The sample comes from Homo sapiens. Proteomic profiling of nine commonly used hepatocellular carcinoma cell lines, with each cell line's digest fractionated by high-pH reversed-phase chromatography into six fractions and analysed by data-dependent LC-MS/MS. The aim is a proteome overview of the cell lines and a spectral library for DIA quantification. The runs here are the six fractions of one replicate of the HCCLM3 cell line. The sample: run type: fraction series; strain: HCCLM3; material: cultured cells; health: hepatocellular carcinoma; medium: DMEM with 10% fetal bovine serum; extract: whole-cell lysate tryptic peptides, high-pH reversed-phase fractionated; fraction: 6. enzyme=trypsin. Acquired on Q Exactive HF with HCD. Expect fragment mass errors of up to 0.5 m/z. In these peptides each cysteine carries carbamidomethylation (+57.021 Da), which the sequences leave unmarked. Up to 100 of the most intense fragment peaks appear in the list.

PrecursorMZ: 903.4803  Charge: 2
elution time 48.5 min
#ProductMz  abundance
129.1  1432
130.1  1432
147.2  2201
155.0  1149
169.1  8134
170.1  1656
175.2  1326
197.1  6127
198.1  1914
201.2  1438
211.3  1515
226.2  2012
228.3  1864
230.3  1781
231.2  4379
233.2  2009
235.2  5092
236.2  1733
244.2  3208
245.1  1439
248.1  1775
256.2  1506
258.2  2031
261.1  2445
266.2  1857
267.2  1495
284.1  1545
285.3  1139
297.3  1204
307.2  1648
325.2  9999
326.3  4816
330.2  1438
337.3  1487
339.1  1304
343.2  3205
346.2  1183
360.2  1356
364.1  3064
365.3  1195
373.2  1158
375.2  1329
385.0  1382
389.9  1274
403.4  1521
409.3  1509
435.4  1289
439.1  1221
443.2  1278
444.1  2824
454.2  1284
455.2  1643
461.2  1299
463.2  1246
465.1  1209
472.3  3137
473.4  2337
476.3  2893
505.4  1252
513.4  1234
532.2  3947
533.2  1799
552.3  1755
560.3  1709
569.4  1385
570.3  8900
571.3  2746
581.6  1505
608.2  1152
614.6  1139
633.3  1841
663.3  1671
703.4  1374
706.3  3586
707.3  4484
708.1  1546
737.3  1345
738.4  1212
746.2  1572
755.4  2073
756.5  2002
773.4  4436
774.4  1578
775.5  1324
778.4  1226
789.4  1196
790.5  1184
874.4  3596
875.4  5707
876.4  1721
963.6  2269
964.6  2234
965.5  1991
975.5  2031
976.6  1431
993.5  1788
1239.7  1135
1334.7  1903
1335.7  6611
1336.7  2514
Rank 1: PVQFPYVTPAPHEPVK
ID confidence: confident, 99%
PTMs: none
Chemical formula: C87H128N20O22
Monoisotopic mass: 1804.9512 Da
Bonds covered: 8 of 15
Protein: E3 ubiquitin-protein ligase MGRN1 (MGRN1, O60291)
Protein positions: 67-82
Species: Homo sapiens
Precursor neutral mass: 1804.946 Da
Order not shown by the fragments: P1-V2, F4-P5, Y6-V7, P9-A10, P11-E13, P14-V15
Explained peaks: y1+ = 147.2, y3+ = 343.2, y6+ = 706.3, y8+ = 874.4, y9+ = 975.5, b2+ = 197.1, b3+ = 325.2, b5+ = 569.4, y1-NH3+ = 130.1, b3-H2O+ = 307.2, b5-NH3+ = 552.3, a2+ = 169.1, b4-H2O+ or y4-H2O+ = 454.2, b4-NH3+ or y4-NH3+ = 455.2, y4+ or b4+ = 472.3, y12+ or b12+ = 1334.7, y9+ M+1 = 976.6